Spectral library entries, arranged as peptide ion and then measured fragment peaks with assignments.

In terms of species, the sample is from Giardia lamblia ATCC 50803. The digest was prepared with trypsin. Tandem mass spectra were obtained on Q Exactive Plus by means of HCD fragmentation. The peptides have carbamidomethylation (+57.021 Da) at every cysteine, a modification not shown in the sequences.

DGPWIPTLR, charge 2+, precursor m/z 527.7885
74.061 7 imm. T
84.045 5
84.081 10
86.097 100 imm. L/I
87.056 5
88.040 5 a1
101.071 5
102.055 7
104.053 6
110.072 8
115.087 2
120.081 22
125.071 2
127.087 3
129.102 15
130.065 4
130.086 4
132.102 2
133.043 6
136.075 12
143.118 4
147.113 6
155.081 3
157.097 3
157.133 4
158.092 2 y1-17
159.091 6 imm. W
161.037 2
169.098 2
169.133 2
171.112 5
173.129 4
175.119 11 y1
178.064 4
183.113 2
183.149 3
185.092 2
185.128 2
185.164 3
186.124 6
187.144 26
197.129 5
199.180 9
201.123 5
211.145 4
213.086 3
215.138 12
224.103 3
226.118 2
227.175 9
229.117 3
229.154 2
234.124 2
251.149 3
252.097 2 b3-18
253.128 4
256.144 10
262.118 2
268.166 2
270.108 6 b3
272.173 2
284.138 17
284.196 2
288.203 6 y2
326.243 3
337.124 5
337.161 5
339.140 3
341.159 3 internal GPW
366.178 2
397.220 2
403.229 3
410.180 6
428.192 8 a4
438.175 2 b4-18
441.763 6 y7(2+)
456.187 5 b4
468.294 2 y4-18
469.278 3 y4-17
486.303 59 y4
496.257 2
502.294 2
513.340 4
536.273 4
541.274 2
547.297 3
583.354 2
584.420 2
599.387 17 y5
626.423 3
649.375 4
677.359 2
707.321 2
736.332 2
741.450 4
747.379 2
762.446 2
785.465 8 y6
828.450 2
840.519 7
How sure: 99%

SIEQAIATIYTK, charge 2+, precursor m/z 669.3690
101.071 13 imm. Q
102.055 21 imm. E
110.072 36
120.081 70
129.103 27 y1-18
130.086 15 y1-17
133.061 31
136.076 28 imm. Y
143.118 5
147.113 52 y1
159.092 18
166.086 10
171.149 100
173.128 50 a2
175.119 9
183.149 14
185.165 8
187.144 5
197.128 7
199.144 45
199.181 7
201.123 35 b2
209.103 7
211.144 15
213.159 8
215.102 5
215.139 11
227.175 9
229.118 21
240.098 8
243.133 9
244.093 10
246.145 6
249.159 5
258.108 12
260.197 28
267.149 13
277.154 5
279.170 6
295.144 6
304.104 6
311.137 7
314.171 76
322.115 13
324.227 5
328.187 18
330.165 6 b3
340.124 27
342.202 16
343.161 17
357.249 100
383.168 6
399.259 17
411.162 34
411.223 9 y3
427.256 24
441.271 20
442.228 6
454.244 6
456.245 6
456.318 17
524.245 11
540.341 14
556.298 5
568.838 22
595.285 6
625.352 6 y5
643.346 8
648.276 5
652.853 5
664.339 6
684.353 10
696.396 15 y6
699.406 27
724.323 14
773.401 6
774.402 8
775.402 12
779.368 8
782.358 5
798.472 51
809.478 12 y7
815.491 21
837.405 15
878.437 9
880.516 14 y8
882.494 5
911.559 28
914.505 7
928.580 18
946.478 5
950.499 7
991.530 5 y9-17
999.608 24
1008.562 6 y9
1024.637 12
1043.540 6
1079.539 6
1137.610 9 y10
1139.670 42
How sure: 99%

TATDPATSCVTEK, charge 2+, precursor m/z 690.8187
101.071 9
102.056 5 imm. E
110.072 7
112.051 5
117.102 7
129.102 23 y1-18
130.087 5 y1-17
133.044 7 imm. C(cam)
136.076 8
141.102 7 internal PA-28
145.097 60 a2
147.077 5
147.113 17 y1
155.082 5 b2-18
157.133 8
159.113 31
169.097 11 internal PA
171.077 4 internal TS-18
173.092 100 b2
175.119 18
185.128 17
187.109 7
189.088 5 internal TS
199.072 7 internal TD-18
216.098 4
217.082 16 internal TD
226.118 4
228.135 5
229.119 6
240.098 4
246.181 17
256.128 11 b3-18
260.107 4 internal CV
260.161 5
270.109 6 internal ATD-18
272.172 6
274.140 12 b3
276.156 4 y2
278.117 7
288.121 3 internal ATD
288.204 6
300.130 7
314.171 48
338.147 7
369.215 4
371.155 16 b4-18
377.220 19
384.226 5
385.227 7
389.165 15 b4
395.214 6
412.217 8
413.225 11
414.142 5
417.217 9
431.195 7
445.211 29
476.276 4 y4
484.297 6
487.735 12 y9-18(2+)
488.246 7
496.739 68 y9(2+)
506.265 9
511.292 5
512.294 10
516.286 6
544.278 13
546.267 5
595.774 5 y11-18(2+)
616.287 6
636.311 6
638.805 6
640.291 5 y12(2+)
645.335 5
646.389 4
661.292 11
681.815 9 precursor-18(2+)
723.333 14 y6
824.375 29 y7
895.416 15 y8
931.451 4
932.461 5
933.436 8
982.375 5
992.471 94 y9
1102.384 8
1107.500 18 y10
1193.405 4
1208.547 14 y11
How sure: 99%

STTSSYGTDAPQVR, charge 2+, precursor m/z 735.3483
102.055 8
110.072 47
129.066 14
129.102 78
130.086 20
133.043 34
136.076 42 imm. Y
141.065 23
147.076 8
147.113 37
161.092 17 a2
171.076 33 b2-18
171.112 16
175.119 59 y1
185.092 29
189.086 24 b2
197.128 15
198.087 8
199.179 16
201.123 8
202.081 8
203.101 15
204.081 67
204.133 14
212.101 8
215.138 21
216.097 16
225.098 14
226.118 17
228.132 14
230.112 8
232.075 49
232.139 22
240.096 14
242.149 14
244.129 25
254.113 12
258.107 16
272.069 14
272.124 37 b3-18
284.161 26
289.096 29
290.079 25
297.156 26 internal APQ
298.177 25
307.108 39
319.105 18
343.197 13
359.153 18 b4-18
362.200 22
410.162 8
428.175 16
429.268 12
477.230 28
483.715 8
499.299 50 y4
501.277 13
570.338 52 y5
574.195 8
574.291 13
592.771 16
621.268 17
633.307 21
633.798 17
655.322 27
660.797 15
663.625 12
677.341 58
677.822 25
678.332 21
681.816 15
682.303 23
685.359 17 y6
687.347 13
690.825 37
703.828 34
712.832 100
717.328 25
718.315 21
725.840 51
726.830 33 precursor-17(2+)
729.353 22
786.401 18 y7
790.424 9
806.867 19
827.453 20
843.432 93 y8
892.432 10
950.455 14
1006.491 55 y9
1007.478 23
1037.498 26
1093.531 34 y10
1094.513 19
1152.508 14
1180.538 20 y11
1183.536 18
1238.547 12
1239.553 40
1240.537 23
How sure: 99%

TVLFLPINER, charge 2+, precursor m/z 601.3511
84.045 7 imm. E-18
84.081 7
86.097 74 imm. L/I
87.056 9 imm. N
88.040 3
90.055 4
101.071 6
102.055 8 imm. E
104.053 3
110.072 9
120.081 100 imm. F
129.102 11
130.086 4
133.043 5
136.076 25
143.118 3
147.113 8
155.081 2
157.133 15
171.113 2
173.093 3
173.128 25 a2
175.119 10 y1
177.102 2
183.149 3 internal LP-28
185.129 9
185.165 2 internal VL-28
187.144 3
189.087 2
197.128 2
199.180 8
200.139 4 internal IN-28
201.087 5
201.123 26 b2
202.083 2
211.144 2 internal LP
213.087 3
213.159 2 internal VL
215.139 4
216.098 2
217.080 3
217.136 2
226.118 3
227.176 3
228.134 3 internal IN
229.118 3
232.111 2
233.165 7 internal LF-28
239.114 2
241.082 3
243.134 3
245.076 2
253.092 3
253.118 2
258.145 2
261.160 7 internal LF
262.119 3
267.149 31
286.176 3
288.203 2
293.114 2
294.181 5
295.144 7
314.205 6 b3
328.113 2
356.107 3
357.215 3
364.150 3
366.176 4
374.121 2
405.215 2
409.185 4
422.240 2
469.196 2
545.292 8
551.281 5
558.241 3
564.313 2
628.341 25 y5
660.320 2
662.311 2
667.280 2
680.322 7
699.381 4
711.850 2
741.425 8 y6
764.406 2
780.368 3
793.404 6
821.449 2
822.459 4
830.359 2
888.495 11 y7
890.416 4
891.434 2
907.453 17
970.520 2
1001.577 9 y8
1037.491 2
1054.519 3
How sure: 95%